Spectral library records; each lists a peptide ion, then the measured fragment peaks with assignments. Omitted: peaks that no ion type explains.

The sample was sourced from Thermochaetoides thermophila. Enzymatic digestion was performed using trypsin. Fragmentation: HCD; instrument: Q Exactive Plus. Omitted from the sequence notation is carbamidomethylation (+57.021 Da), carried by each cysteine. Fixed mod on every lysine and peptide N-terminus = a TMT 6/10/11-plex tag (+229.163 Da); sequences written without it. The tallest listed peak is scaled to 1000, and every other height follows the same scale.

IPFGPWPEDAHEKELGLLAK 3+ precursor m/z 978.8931
m/z=110.070 y=98 id=imm(H)
m/z=120.080 y=177 id=imm(F)
m/z=159.091 y=116 id=imm(W)
m/z=230.169 y=1000 id=whole tag
m/z=315.258 y=493 id=a1
m/z=343.253 y=818 id=b1
m/z=376.274 y=538 id=y1
m/z=447.310 y=177 id=y2
m/z=560.394 y=144 id=y3
m/z=587.373 y=68 id=b3
m/z=644.393 y=102 id=b4
m/z=730.496 y=127 id=y5
m/z=834.015 y=373 id=y11(2+)
m/z=843.583 y=118 id=y6
m/z=864.811 y=118 id=y19(3+)
m/z=927.521 y=133 id=b6
m/z=1004.577 y=424 id=y14(2+)
m/z=1046.553 y=116 id=b14(2+)
m/z=1146.134 y=104 id=y16(2+)
m/z=1174.647 y=152 id=y17(2+)
m/z=1248.188 y=82 id=y18(2+)
m/z=1288.212 y=133 id=y19-NH3(2+)
m/z=1296.712 y=789 id=y19(2+)
Confidence: secure, 99%

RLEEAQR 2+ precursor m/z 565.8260
m/z=112.087 y=30 id=imm(R-NH3)
m/z=175.118 y=191 id=y1
m/z=230.169 y=50 id=whole tag
m/z=374.213 y=148 id=y3
m/z=386.270 y=57 id=b1
m/z=478.774 y=32 id=b6(2+)
m/z=503.256 y=68 id=y4
m/z=556.819 y=108 id=precursor-H2O(2+)
m/z=557.313 y=1000 id=precursor-NH3(2+)
m/z=611.370 y=25 id=b3-NH3
m/z=628.395 y=54 id=b3
m/z=729.443 y=28 id=a4
m/z=740.413 y=58 id=b4-NH3
m/z=745.382 y=103 id=y6
m/z=757.439 y=94 id=b4
m/z=811.447 y=40 id=b5-NH3
m/z=828.477 y=28 id=b5
m/z=928.541 y=76 id=a6
m/z=939.501 y=24 id=b6-NH3
m/z=956.535 y=115 id=b6
Confidence: probable, 95%

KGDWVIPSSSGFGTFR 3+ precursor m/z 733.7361
m/z=175.118 y=51 id=y1
m/z=230.169 y=43 id=whole tag
m/z=380.240 y=643 id=b3(2+)
m/z=473.280 y=372 id=b4(2+)
m/z=521.750 y=99 id=y10(2+)
m/z=522.814 y=711 id=b5(2+)
m/z=579.356 y=466 id=b6(2+)
m/z=587.423 y=33 id=b1
m/z=684.344 y=32 id=y6
m/z=759.475 y=56 id=b3
m/z=771.376 y=50 id=y7
m/z=858.406 y=93 id=y8
m/z=945.439 y=178 id=y9
m/z=945.553 y=78 id=b4
m/z=1016.629 y=53 id=a5
m/z=1024.481 y=42 id=y10-H2O
m/z=1042.492 y=1000 id=y10
m/z=1044.622 y=156 id=b5
m/z=1155.574 y=144 id=y11
m/z=1157.705 y=86 id=b6
m/z=1254.646 y=44 id=y12
m/z=1440.717 y=103 id=y13
m/z=1441.724 y=108 id=y13 13C
Confidence: secure, 99%

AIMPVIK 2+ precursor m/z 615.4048
m/z=197.128 y=22 id=internal-PV
m/z=230.170 y=356 id=whole tag
m/z=273.212 y=120 id=a1
m/z=301.206 y=393 id=b1
m/z=328.168 y=17 id=internal-MPV
m/z=343.242 y=22 id=y4(2+)
m/z=376.275 y=333 id=y1
m/z=386.295 y=117 id=a2
m/z=414.290 y=565 id=b2
m/z=489.359 y=200 id=y2
m/z=517.336 y=74 id=a3
m/z=545.331 y=635 id=b3
m/z=588.427 y=59 id=y3
m/z=606.401 y=23 id=precursor-H2O(2+)
m/z=642.383 y=27 id=b4
m/z=685.480 y=1000 id=y4
m/z=713.458 y=36 id=a5
m/z=741.452 y=166 id=b5
m/z=816.521 y=373 id=y5
m/z=826.543 y=25 id=a6
m/z=854.536 y=104 id=b6
m/z=929.605 y=173 id=y6
Confidence: secure, 99%

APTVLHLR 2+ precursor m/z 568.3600
m/z=110.071 y=279 id=imm(H)
m/z=158.092 y=35 id=y1-NH3
m/z=175.119 y=389 id=y1
m/z=230.170 y=468 id=whole tag
m/z=251.150 y=57 id=internal-LH
m/z=271.176 y=42 id=y2-NH3
m/z=273.212 y=296 id=a1
m/z=288.202 y=54 id=y2
m/z=301.206 y=532 id=b1
m/z=408.234 y=112 id=y3-NH3
m/z=424.762 y=231 id=b6(2+)
m/z=481.304 y=79 id=b7(2+)
m/z=499.307 y=51 id=b3
m/z=538.344 y=128 id=y4
m/z=548.320 y=41 id=internal-PTVLH
m/z=559.354 y=84 id=precursor-H2O(2+)
m/z=559.848 y=402 id=precursor-NH3(2+)
m/z=570.380 y=49 id=a4
m/z=598.375 y=262 id=b4
m/z=637.415 y=36 id=y5
m/z=661.402 y=39 id=internal-PTVLHL
m/z=683.464 y=51 id=a5
m/z=711.459 y=547 id=b5
m/z=738.461 y=35 id=y6
m/z=818.487 y=87 id=y7-NH3
m/z=820.523 y=52 id=a6
m/z=835.514 y=1000 id=y7
m/z=848.518 y=218 id=b6
m/z=961.601 y=99 id=b7
Confidence: secure, 99%